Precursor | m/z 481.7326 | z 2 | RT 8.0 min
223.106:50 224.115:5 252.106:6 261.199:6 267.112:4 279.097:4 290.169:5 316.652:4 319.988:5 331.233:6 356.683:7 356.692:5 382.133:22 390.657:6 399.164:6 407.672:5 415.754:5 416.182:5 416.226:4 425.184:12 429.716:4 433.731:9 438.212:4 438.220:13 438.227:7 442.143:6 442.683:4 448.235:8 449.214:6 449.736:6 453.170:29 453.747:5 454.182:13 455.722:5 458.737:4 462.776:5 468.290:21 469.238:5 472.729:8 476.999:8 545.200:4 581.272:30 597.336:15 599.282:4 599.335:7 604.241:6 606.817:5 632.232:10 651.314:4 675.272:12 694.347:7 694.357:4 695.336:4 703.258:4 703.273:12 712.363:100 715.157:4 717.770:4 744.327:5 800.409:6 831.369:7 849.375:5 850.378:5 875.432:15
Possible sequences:
  SYDEHAKL	almost certain
Modifications: none
Chemical formula: C42H63N11O15
Theoretical neutral mass: 961.4505 Da
Precursor mass error: +0.1 ppm
Share of listed intensity explained: 58%
Bonds covered: 7 of 7
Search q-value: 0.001
From protein: Albumin (Alb, P07724)
Location: 59-66
Protein's organism: Mus musculus
Observed mass: 961.451 Da
Residues the ladder does not order: none
Marked peaks: 223.106 = a2+, 279.097 = internal YD, 290.169 = y5-H2O++, 331.233 = y3+, 356.683 = y6++, 382.133 = internal DEH, 407.672 = b7-NH3++, 416.182 = b7++, 438.220 = y7++, 453.170 = internal DEHA, 468.290 = y4+, 472.729 = precursor-H2O++, 545.200 = internal YDEH, 597.336 = y5+, 632.232 = b5+, 675.272 = a6+, 694.347 = y6-H2O+, 695.336 = y6-NH3+, 703.273 = b6+, 712.363 = y6+, 831.369 = b7+, 875.432 = y7+

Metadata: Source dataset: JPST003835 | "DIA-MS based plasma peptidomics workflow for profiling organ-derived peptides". The sample derives from Mus musculus. Sample details: material: plasma; extract: endogenous peptide extract. Prep note: protease digestion skipped. Data acquired on timsTOF HT.